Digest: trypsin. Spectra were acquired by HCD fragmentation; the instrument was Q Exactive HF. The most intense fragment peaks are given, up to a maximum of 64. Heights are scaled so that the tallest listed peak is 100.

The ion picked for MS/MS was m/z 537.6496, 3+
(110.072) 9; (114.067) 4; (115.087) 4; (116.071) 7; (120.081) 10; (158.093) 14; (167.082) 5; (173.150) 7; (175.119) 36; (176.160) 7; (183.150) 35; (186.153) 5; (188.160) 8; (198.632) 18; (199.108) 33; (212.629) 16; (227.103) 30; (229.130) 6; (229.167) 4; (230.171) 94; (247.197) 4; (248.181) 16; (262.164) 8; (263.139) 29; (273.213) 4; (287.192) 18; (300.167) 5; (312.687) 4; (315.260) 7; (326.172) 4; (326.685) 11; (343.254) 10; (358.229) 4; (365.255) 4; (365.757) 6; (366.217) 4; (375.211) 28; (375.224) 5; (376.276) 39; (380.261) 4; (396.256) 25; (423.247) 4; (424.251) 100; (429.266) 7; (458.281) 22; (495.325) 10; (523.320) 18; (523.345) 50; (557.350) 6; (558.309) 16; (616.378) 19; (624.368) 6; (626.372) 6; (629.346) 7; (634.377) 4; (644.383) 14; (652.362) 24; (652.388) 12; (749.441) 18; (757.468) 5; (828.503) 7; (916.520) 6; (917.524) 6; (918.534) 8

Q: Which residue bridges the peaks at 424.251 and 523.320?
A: The residue mass of valine (V) is 99.068, which matches the gap of 99.069.

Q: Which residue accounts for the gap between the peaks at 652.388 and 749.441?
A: The match is proline (P): gap 97.053, residue mass 97.053.

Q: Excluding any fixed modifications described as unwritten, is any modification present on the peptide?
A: Yes. Present: a TMT 6/10/11-plex tag on the N-terminus and a TMT 6/10/11-plex tag on K10.

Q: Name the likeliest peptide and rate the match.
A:
* [+229.1629]-GHVEPLPEFK[+229.1629]	confident, 99%

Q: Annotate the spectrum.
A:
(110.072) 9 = imm. H; (114.067) 4 = ?; (115.087) 4 = ?; (116.071) 7 = ?; (120.081) 10 = imm. F; (158.093) 14 = ?; (167.082) 5 = ?; (173.150) 7 = ?; (175.119) 36 = ?; (176.160) 7 = ?; (183.150) 35 = ?; (186.153) 5 = ?; (188.160) 8 = ?; (198.632) 18 = ?; (199.108) 33 = int(EP-28); (212.629) 16 = b2(2+); (227.103) 30 = int(EP); (229.130) 6 = ?; (229.167) 4 = ?; (230.171) 94 = tag ion; (247.197) 4 = ?; (248.181) 16 = ?; (262.164) 8 = b3(2+); (263.139) 29 = ?; (273.213) 4 = ?; (287.192) 18 = b1; (300.167) 5 = ?; (312.687) 4 = ?; (315.260) 7 = ?; (326.172) 4 = int(VEP); (326.685) 11 = b4(2+); (343.254) 10 = ?; (358.229) 4 = ?; (365.255) 4 = ?; (365.757) 6 = ?; (366.217) 4 = y4-18(2+); (375.211) 28 = b5(2+); (375.224) 5 = y4(2+); (376.276) 39 = y1; (380.261) 4 = ?; (396.256) 25 = a2; (423.247) 4 = ?; (424.251) 100 = b2; (429.266) 7 = ?; (458.281) 22 = ?; (495.325) 10 = a3; (523.320) 18 = b3; (523.345) 50 = y2; (557.350) 6 = ?; (558.309) 16 = ?; (616.378) 19 = ?; (624.368) 6 = a4; (626.372) 6 = ?; (629.346) 7 = ?; (634.377) 4 = y3-18; (644.383) 14 = ?; (652.362) 24 = b4; (652.388) 12 = y3; (749.441) 18 = y4; (757.468) 5 = ?; (828.503) 7 = ?; (916.520) 6 = ?; (917.524) 6 = ?; (918.534) 8 = ?
Probably mixed in: [+229.1629]-LDVSLAAR, charge 2, m/z 537.33; its peaks: y1 175.119, b2 458.281, b3 557.350, y6 616.378, b4 644.383, b5 757.468, b6 828.503